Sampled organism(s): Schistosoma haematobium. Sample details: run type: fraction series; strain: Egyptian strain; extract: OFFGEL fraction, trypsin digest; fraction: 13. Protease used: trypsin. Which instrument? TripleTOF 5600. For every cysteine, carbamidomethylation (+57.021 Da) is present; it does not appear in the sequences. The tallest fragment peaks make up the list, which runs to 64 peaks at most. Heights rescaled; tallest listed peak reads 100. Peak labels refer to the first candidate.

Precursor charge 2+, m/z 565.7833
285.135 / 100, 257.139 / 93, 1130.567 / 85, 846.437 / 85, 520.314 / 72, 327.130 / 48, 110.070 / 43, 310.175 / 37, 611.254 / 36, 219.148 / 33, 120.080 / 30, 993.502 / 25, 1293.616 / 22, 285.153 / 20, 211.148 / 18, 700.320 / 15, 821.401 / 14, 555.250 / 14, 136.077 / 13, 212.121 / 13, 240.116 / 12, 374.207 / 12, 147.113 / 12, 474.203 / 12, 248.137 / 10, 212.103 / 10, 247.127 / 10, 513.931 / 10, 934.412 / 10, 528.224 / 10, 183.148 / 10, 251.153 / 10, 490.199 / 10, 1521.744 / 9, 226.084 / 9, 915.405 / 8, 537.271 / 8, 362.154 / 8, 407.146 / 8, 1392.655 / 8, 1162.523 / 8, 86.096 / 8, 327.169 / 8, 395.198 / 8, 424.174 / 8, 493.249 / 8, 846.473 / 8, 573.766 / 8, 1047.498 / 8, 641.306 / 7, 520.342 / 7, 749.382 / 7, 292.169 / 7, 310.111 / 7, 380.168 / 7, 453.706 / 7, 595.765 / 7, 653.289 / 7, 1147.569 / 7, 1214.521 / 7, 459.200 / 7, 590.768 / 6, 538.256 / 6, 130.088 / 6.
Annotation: Imm-L/I (86.096), Imm-H (110.070), Imm-F (120.080), y1-NH3 (130.088), Imm-Y (136.077), y1 (147.113), int PN (212.103), a2 (257.139), b2 (285.135), y2-H2O (292.169), y2 (310.175), int PND (327.130), int PLY (374.207), int FPND (474.203), y4 (520.314), int PNDPL (537.271), b5 (611.254), int PNDPLY (700.320), y6 (749.382), b7 (821.401), y7 (846.437), y8 (993.502), p (1130.567)
Candidate: HFPNDPLYK
Match probability: 99%
Modifications: none
Theoretical neutral mass: 1129.5556 Da
Precursor error: -3.2 ppm
Share of listed intensity explained: 65%
Bonds covered: 6 of 8
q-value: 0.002
Taxon: Schistosoma haematobium
Observed mass: 1129.552 Da